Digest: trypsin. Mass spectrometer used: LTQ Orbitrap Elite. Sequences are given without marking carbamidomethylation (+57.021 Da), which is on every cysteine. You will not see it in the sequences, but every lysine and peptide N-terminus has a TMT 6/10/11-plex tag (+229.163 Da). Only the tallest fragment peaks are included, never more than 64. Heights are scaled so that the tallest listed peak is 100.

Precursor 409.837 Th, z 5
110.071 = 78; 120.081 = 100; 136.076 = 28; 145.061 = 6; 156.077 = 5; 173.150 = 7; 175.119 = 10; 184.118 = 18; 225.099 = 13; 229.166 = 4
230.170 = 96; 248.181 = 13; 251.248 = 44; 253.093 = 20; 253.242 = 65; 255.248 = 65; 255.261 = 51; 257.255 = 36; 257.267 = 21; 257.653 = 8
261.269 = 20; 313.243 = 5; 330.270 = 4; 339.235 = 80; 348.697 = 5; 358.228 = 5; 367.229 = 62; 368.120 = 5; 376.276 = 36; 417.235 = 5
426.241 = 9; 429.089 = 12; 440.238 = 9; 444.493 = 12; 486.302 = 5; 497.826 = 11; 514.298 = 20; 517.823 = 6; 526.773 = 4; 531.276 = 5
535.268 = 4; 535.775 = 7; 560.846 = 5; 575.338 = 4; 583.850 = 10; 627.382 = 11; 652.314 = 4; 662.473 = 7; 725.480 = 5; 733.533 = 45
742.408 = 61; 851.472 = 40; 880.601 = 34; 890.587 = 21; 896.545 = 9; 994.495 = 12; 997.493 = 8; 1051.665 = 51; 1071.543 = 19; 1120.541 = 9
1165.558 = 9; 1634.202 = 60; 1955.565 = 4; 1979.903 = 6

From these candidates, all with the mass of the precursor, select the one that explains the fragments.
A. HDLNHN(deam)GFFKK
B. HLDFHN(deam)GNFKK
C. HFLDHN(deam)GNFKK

C.

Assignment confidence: 0.99
Ions assigned: y1 376.28 | y2 733.53 | y3 880.60 | y4(2+) 497.83 | y5 1051.67 | y6(2+) 583.85 | b1 367.23 | b1(2+) 184.12 | b2 514.30 | b2(2+) 257.65 | b3 627.38 | b4 742.41 | b5(2+) 440.24 | b6 994.50 | b8 1165.56 | y5-NH3(2+) 517.82 | y6-NH3(2+) 575.34 | a1 339.24 | a2 486.30 | internal-DH-CO 225.10 | internal-DH 253.09 | internal-DHN(deam) 368.12 | immonium H 110.07 | immonium F 120.08 | whole tag 230.17